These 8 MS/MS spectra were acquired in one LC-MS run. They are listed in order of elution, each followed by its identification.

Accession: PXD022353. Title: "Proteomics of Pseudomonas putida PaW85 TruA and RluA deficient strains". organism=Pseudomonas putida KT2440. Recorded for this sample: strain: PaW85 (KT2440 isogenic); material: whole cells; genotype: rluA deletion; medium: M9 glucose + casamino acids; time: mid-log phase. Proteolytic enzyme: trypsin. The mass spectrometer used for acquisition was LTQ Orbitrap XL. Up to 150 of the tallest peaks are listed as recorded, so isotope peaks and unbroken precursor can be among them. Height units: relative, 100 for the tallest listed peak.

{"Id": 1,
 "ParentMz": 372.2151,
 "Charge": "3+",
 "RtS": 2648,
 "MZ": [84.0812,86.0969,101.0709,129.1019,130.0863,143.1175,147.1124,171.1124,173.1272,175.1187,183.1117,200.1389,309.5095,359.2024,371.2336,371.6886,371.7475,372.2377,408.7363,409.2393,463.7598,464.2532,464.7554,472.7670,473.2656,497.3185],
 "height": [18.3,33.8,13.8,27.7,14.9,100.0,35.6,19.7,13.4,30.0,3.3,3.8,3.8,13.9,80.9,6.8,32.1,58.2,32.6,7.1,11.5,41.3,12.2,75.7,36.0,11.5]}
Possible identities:
1. AVQVTVGERR (confidence 90%)
Assigned peaks:
y1+: 175.1187
y6++: 359.2024
y7++: 408.7363
y8++: 472.7670
b2+: 171.1124
y8-H2O++: 463.7598
y8-NH3++: 464.2532
a2+: 143.1175
Q immonium: 101.0709
y7++ 13C: 409.2393
y8-NH3++ 13C: 464.7554
y8++ 13C: 473.2656

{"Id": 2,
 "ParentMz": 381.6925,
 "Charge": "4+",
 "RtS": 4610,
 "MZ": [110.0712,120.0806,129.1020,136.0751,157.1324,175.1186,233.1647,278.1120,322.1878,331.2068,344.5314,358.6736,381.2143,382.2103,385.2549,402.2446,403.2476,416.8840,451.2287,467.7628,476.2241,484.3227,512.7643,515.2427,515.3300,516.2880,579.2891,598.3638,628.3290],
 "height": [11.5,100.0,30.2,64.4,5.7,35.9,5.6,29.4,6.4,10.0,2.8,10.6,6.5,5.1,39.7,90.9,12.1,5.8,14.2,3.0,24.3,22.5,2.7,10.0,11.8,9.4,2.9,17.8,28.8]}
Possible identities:
1. GRFDFGKHQEFR (confidence 99%)
Assigned peaks:
y1+: 175.1186
y2+: 322.1878
y3+: 451.2287
y4+: 579.2891
y5++: 358.6736
b4+: 476.2241
H immonium: 110.0712
F immonium: 120.0806

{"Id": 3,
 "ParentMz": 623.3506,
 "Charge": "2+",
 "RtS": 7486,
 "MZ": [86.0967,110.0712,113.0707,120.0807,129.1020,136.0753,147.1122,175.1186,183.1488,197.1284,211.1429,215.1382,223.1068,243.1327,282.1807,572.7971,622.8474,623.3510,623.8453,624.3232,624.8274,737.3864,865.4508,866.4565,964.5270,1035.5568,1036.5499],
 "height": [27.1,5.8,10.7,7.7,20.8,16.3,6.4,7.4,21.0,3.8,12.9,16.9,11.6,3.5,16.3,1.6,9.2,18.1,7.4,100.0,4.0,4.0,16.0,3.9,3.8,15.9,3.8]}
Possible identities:
1. PLAVQFTQVSR (confidence 99%)
Assigned peaks:
y1+: 175.1186
y6+: 737.3864
y7+: 865.4508
y8+: 964.5270
y9+: 1035.5568
b2+: 211.1429
b3+: 282.1807
a2+: 183.1488
parent++: 623.3510
L/I immonium: 86.0967
F immonium: 120.0807
y7+ 13C: 866.4565

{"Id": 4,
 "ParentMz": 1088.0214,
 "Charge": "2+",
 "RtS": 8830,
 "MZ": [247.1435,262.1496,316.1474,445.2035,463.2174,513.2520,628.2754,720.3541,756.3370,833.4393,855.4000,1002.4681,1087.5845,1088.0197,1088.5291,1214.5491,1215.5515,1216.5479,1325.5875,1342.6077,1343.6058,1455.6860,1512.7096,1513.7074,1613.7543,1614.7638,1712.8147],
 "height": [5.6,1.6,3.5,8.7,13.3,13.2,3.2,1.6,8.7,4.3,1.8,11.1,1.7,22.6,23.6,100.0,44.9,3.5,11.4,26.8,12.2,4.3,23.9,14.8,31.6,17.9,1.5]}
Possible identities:
1. VFSEVTGLQPDFVQDNHSR (confidence 99%)
Assigned peaks:
y2+: 262.1496
y4+: 513.2520
y5+: 628.2754
y6+: 756.3370
y7+: 855.4000
y8+: 1002.4681
y10+: 1214.5491
y11+: 1342.6077
y12+: 1455.6860
y13+: 1512.7096
y14+: 1613.7543
y15+: 1712.8147
b2+: 247.1435
b4+: 463.2174
b7+: 720.3541
b8+: 833.4393
y11-NH3+: 1325.5875
b4-H2O+: 445.2035
parent++: 1088.0197
int. SEV: 316.1474
parent++ 13C: 1088.5291
y10+ 13C: 1215.5515
y10+ 13C2: 1216.5479
y11+ 13C: 1343.6058
y13+ 13C: 1513.7074
y14+ 13C: 1614.7638

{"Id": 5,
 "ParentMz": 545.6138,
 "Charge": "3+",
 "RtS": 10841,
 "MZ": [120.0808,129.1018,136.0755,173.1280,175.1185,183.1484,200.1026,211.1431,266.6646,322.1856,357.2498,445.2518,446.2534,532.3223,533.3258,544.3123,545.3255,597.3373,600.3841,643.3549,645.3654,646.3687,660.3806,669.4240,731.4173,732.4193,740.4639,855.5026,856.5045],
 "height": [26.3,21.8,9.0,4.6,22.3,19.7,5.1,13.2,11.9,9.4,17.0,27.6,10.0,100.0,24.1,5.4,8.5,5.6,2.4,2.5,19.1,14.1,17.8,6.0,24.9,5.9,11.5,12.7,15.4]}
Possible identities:
1. SGNSWSATLAQPIFR (confidence 90%)
Assigned peaks:
y1+: 175.1185
y2+: 322.1856
y4+: 532.3223
y4++: 266.6646
y5+: 660.3806
y6+: 731.4173
y5-NH3+: 643.3549
int. PI-CO: 183.1484
int. AQ: 200.1026
int. PI: 211.1431
F immonium: 120.0808
y4+ 13C: 533.3258
y6+ 13C: 732.4193

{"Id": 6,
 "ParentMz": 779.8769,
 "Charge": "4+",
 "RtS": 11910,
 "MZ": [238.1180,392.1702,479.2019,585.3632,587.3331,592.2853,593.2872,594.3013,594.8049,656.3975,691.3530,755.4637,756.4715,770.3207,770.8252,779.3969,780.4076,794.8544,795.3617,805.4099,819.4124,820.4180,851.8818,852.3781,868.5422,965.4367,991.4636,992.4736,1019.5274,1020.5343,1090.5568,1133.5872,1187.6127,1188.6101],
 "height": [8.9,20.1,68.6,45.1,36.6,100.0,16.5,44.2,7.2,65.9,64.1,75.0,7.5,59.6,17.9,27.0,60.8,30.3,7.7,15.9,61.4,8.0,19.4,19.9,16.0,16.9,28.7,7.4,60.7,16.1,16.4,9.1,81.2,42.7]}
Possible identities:
1. SPNPEKTEEGGSFLDNINPASLQVLSGC(cam)R (confidence 90%)
Assigned peaks:
y3+: 392.1702
y4+: 479.2019
y5+: 592.2853
y6+: 691.3530
y7+: 819.4124
y9+: 1019.5274
y10+: 1090.5568
y11+: 1187.6127
b15++: 794.8544
b16++: 851.8818
b18++: 965.4367
y5+ 13C: 593.2872
b15++ 13C: 795.3617
y7+ 13C: 820.4180
b16++ 13C: 852.3781
y9+ 13C: 1020.5343
y11+ 13C: 1188.6101

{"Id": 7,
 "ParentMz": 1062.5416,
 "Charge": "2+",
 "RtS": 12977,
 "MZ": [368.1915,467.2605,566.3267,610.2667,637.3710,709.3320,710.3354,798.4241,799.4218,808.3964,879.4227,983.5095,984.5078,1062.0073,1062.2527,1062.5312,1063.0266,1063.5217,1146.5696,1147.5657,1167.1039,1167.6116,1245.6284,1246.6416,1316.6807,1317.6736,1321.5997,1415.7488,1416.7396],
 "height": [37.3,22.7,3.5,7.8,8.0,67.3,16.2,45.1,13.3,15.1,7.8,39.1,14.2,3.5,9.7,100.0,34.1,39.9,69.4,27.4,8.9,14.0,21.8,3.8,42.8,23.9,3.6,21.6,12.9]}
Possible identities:
1. (pyro)-QMPGVNVVAVYGGAPMGPQLR (confidence 90%)
Assigned peaks:
y7+: 798.4241
y10+: 983.5095
y11+: 1146.5696
y12+: 1245.6284
y13+: 1316.6807
y14+: 1415.7488
b6+: 610.2667
b7+: 709.3320
b8+: 808.3964
b9+: 879.4227
parent++: 1062.5312
int. PGVN: 368.1915
int. PGVNV: 467.2605
int. PGVNVV: 566.3267
b7+ 13C: 710.3354
y7+ 13C: 799.4218
y10+ 13C: 984.5078
parent++ 13C: 1063.0266
parent++ 13C2: 1063.5217
y11+ 13C: 1147.5657
y12+ 13C: 1246.6416
y13+ 13C: 1317.6736

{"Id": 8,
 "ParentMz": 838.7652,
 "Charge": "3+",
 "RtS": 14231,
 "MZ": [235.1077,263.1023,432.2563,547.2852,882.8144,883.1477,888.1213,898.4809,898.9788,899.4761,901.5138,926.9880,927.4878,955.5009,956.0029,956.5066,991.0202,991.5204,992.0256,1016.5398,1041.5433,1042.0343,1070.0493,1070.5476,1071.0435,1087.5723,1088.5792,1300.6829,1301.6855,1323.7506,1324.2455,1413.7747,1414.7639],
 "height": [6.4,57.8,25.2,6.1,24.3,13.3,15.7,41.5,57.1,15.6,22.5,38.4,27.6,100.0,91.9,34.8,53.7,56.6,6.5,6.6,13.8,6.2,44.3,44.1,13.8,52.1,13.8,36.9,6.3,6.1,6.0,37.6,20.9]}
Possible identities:
1. FDLGTAGGPEGVLNVADQLIDKER (confidence 99%)
Assigned peaks:
y3+: 432.2563
y4+: 547.2852
y7+: 901.5138
y8+: 1016.5398
y9+: 1087.5723
y11+: 1300.6829
y12+: 1413.7747
y16++: 898.4809
y17++: 926.9880
y18++: 955.5009
y19++: 991.0202
y20++: 1041.5433
y21++: 1070.0493
b2+: 263.1023
a2+: 235.1077
y16++ 13C: 898.9788
y16++ 13C2: 899.4761
y17++ 13C: 927.4878
y18++ 13C: 956.0029
y18++ 13C2: 956.5066
y19++ 13C: 991.5204
y19++ 13C2: 992.0256
y21++ 13C: 1070.5476
y21++ 13C2: 1071.0435
y9+ 13C: 1088.5792
y11+ 13C: 1301.6855